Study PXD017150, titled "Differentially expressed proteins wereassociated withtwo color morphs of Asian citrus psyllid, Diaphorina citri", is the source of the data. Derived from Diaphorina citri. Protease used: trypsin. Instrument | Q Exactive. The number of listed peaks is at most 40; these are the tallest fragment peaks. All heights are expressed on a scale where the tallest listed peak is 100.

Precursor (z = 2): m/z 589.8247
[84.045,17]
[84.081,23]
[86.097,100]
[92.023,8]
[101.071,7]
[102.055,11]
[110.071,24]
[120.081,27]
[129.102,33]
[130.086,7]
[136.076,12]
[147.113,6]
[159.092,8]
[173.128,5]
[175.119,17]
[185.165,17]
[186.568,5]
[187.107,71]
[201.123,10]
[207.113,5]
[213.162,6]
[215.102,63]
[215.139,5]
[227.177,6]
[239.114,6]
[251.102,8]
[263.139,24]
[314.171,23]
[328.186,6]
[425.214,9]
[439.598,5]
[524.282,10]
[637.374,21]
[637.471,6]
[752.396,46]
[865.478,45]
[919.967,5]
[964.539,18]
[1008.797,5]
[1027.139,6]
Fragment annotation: imm. L/I = 86.097, imm. Y = 136.076, y1 = 175.119, a2 = 187.107, b2 = 215.102, internal SY = 251.102, b3 = 314.171, internal VID = 328.186, y3 = 425.214, y4 = 524.282, y6 = 752.396, y7 = 865.478, y8 = 964.539
Candidate: DVVIDIVSYR
Confidence in the match: almost certain, 99%
Chemical formula: C53H87N13O17
Calculated monoisotopic mass: 1177.6343 Da
Error: +0.5 ppm
Matched intensity: 58%
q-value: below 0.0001
Measured neutral mass: 1177.635 Da
Order not shown by the fragments: D1-V2, D5-I6, S8-Y9